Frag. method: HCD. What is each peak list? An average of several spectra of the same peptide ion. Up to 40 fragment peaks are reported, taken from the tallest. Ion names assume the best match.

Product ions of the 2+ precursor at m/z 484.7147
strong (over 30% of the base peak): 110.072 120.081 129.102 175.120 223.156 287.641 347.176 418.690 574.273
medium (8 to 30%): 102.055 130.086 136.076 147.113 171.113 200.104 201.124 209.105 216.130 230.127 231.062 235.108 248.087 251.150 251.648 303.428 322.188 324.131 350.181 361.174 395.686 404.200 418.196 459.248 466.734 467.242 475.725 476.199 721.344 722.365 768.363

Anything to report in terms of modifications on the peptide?
No reportable modification.

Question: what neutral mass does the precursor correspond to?
The m/z less the proton mass (1.00728), all multiplied by 2, is 967.415 Da.

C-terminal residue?
The residue is aspartate (D).

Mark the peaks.
248.09 is y2 +ND | 251.15 is b2 +HI | 322.19 is b3 +A | 459.25 is b4 +H | 230.13 is b4^2 | 574.27 is b5 +D | 287.64 is b5^2 | 721.34 is b6 +F | 361.17 is b6^2 | 418.20 is b7^2 +N | 231.06 is y2-17 | 223.16 is a2 | 476.20 is parent-17^2 | 209.11 is AH internal | 324.13 is AHD internal | 110.07 is imm(H) | 120.08 is imm(F)

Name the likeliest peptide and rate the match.
HIAHDFND
Confidence: high

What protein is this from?
Chaperone protein HtpG (htpG, P0A6Z3), residues 252 to 259.

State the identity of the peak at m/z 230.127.
Ion b4^2 is the peak at m/z 230.127: the first 4 residues (HIAH), charge 2+.

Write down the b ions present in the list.
b2, b3, b4, b5, b6 and b7.